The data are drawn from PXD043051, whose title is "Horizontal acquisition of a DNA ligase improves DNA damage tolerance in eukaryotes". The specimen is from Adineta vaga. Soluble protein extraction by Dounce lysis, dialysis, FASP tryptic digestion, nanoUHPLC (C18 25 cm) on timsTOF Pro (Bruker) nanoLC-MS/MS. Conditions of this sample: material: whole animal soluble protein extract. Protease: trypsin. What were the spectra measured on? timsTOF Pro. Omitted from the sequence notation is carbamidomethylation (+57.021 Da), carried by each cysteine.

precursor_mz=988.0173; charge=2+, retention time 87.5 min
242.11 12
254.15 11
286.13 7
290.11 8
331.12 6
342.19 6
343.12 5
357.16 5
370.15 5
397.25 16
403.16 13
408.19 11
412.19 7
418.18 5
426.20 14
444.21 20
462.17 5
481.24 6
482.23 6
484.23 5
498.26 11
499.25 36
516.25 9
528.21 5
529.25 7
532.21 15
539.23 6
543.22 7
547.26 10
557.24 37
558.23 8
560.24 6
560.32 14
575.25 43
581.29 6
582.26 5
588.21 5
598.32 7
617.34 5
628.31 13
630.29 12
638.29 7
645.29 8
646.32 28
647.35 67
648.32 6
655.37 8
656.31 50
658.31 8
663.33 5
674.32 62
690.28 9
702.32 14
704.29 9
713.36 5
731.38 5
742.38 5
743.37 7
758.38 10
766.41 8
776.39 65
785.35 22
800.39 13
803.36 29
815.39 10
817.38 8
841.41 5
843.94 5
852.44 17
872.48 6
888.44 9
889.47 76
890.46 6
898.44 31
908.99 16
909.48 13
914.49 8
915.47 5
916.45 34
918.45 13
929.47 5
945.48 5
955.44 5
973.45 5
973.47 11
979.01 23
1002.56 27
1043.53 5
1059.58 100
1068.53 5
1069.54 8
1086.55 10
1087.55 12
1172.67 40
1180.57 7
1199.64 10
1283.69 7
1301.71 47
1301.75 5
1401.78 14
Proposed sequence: none found
Neutral mass: 1974.020 Da